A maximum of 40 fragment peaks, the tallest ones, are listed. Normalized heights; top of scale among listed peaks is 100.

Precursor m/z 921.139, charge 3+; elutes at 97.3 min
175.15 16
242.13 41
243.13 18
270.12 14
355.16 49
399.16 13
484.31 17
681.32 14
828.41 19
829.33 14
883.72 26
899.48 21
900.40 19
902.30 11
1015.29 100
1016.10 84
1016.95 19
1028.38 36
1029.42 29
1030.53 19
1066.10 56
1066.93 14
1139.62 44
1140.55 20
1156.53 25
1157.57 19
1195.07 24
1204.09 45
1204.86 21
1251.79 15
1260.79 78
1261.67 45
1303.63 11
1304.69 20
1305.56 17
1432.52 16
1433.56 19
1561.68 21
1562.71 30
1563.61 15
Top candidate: IKIEFTPEQ(deam)IEEFKEAFMLFDR
P(correct): 0.50
Not ruled out: IKIEFTPEQIEEFKEAFMLFDR isolated at M+1 [0.20]; anything else [0.30]
What each peak is for the first candidate: y16++ at 1015.29, y20++ at 1260.79, y17++ at 1066.10, b3 at 355.16, y19++ at 1204.09, y18++ at 1139.62, b2 at 242.13, y8 at 1028.38, y8 iso1 at 1029.42, y21+++ at 883.72, y9 at 1156.53, y19-H2O++ at 1195.07, y12 at 1561.68, y7 at 899.48, y6 at 828.41, y9 iso1 at 1157.57, b4 at 484.31, y11 at 1432.52, y1 at 175.15, y20-H2O++ at 1251.79, y5 at 681.32, y14++ at 902.30, y10 at 1303.63

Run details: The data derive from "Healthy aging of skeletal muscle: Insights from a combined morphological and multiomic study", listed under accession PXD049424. Species of origin: Homo sapiens. The sample: material: skeletal muscle biopsy; clinical group: healthy (no neuromuscular disorder); extract: whole tissue protein lysate, tryptic digest. Enzyme used for proteolysis: trypsin. The instrument in this experiment was Orbitrap Fusion Lumos; ions were fragmented by HCD. Fragment m/z values are accurate only to about 0.5.